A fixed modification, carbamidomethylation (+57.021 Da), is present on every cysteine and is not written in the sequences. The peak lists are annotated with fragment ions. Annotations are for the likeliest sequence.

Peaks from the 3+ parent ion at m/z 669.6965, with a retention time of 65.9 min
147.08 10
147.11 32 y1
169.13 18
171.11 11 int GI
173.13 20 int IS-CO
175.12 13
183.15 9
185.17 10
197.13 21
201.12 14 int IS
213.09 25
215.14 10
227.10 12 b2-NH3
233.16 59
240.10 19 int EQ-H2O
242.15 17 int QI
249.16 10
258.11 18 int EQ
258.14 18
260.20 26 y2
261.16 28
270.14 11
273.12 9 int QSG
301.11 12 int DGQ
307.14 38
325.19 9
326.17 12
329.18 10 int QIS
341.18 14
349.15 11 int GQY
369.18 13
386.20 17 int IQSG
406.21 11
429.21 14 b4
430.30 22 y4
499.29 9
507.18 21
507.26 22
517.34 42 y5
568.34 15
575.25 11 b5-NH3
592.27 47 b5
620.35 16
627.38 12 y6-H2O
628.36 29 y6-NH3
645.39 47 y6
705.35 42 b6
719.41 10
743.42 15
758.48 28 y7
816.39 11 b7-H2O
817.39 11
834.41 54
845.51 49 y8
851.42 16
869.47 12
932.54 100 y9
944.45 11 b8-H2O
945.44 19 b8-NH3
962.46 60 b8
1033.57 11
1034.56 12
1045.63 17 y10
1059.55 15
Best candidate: KDGQYLEQISSIQSGIIK (confidence 99%)
Elemental formula: C88H147N23O30
Theoretical neutral mass: 2006.0684 Da
Precursor error: -0.4 ppm
Share of listed intensity explained: 58%
Cleavages seen: 12 of 17
From protein: Uncharacterized protein (DPMN_187041, A0A9D4I8P9)
Precursor neutral mass: 2006.068 Da
Stretches of unproven order: K1-Q4, E7-Q8, G15-I16

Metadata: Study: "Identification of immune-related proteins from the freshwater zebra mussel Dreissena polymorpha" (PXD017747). The sample was taken from Dreissena polymorpha. The protease here was trypsin. The experiment used Q Exactive HF as its mass spectrometer.